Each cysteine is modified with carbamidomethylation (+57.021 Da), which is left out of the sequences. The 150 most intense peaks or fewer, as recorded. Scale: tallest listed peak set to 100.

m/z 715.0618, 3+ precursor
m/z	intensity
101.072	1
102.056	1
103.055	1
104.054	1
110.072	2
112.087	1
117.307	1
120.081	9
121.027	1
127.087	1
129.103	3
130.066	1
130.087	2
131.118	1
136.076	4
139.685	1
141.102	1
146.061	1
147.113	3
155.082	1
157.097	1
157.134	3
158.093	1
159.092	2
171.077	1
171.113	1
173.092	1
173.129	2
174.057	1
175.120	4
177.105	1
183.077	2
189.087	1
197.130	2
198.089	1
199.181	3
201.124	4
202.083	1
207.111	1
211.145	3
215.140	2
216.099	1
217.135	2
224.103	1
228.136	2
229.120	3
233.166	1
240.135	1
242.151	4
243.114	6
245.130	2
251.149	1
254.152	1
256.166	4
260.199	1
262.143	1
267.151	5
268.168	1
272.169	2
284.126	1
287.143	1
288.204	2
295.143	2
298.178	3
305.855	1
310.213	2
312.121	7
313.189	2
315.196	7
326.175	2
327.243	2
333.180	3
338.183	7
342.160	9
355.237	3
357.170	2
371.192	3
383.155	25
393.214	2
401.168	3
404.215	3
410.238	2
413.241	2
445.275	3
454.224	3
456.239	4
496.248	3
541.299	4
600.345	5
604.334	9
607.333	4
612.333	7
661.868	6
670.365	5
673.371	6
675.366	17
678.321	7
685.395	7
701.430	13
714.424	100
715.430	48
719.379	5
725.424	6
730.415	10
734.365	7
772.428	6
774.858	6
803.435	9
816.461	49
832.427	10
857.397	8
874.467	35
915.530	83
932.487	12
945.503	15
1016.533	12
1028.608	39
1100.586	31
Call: LAAVAADLISTTAAAQASLAADK, probability 99%
PTMs: none
Elemental formula: C92H159N25O33
Calculated mass: 2142.1532 Da
Share of listed intensity explained: 20%
Cleavages seen: 14 of 22
Source protein: AP2 domain transcription factor AP2VIII-2 (BN1205_022535, V4Z6Q7)
Position in protein: 1879-1901
Organism: Toxoplasma gondii
Observed mass: 2142.164 Da
Peak identities: 147.113 is y1 | 262.143 is y2 | 333.180 is y3 | 404.215 is y4 | 604.334 is y6 | 675.366 is y7 | 338.183 is y7^2+ | 803.435 is y8 | 874.467 is y9 | 945.503 is y10 | 1016.533 is y11 | 256.166 is b3 | 355.237 is b4 | 612.333 is b7 | 725.424 is b8 | 129.103 is y1-18 | 130.087 is y1-17 | 393.214 is y8-18^2+ | 157.134 is a2 | 327.243 is a4 | 242.151 is AAV internal | 313.189 is AAVA internal | 371.192 is AADL internal | 413.241 is ADLI internal | 101.072 is imm. Q

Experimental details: The study's record names Homo sapiens and Toxoplasma gondii RH. Sample details: strain: RH AP2XII-1 mAID / AP2XI-2 mAID; material: infected human foreskin fibroblast cells; genotype: AP2XII-1 and AP2XI-2 conditional double knockdown (auxin-inducible degron); treatment: indole-3-acetic acid (AP2 depletion); time: 48 h; medium: DMEM with 10% fetal bovine serum. Cleavage enzyme: trypsin. Data were collected on Q Exactive HF.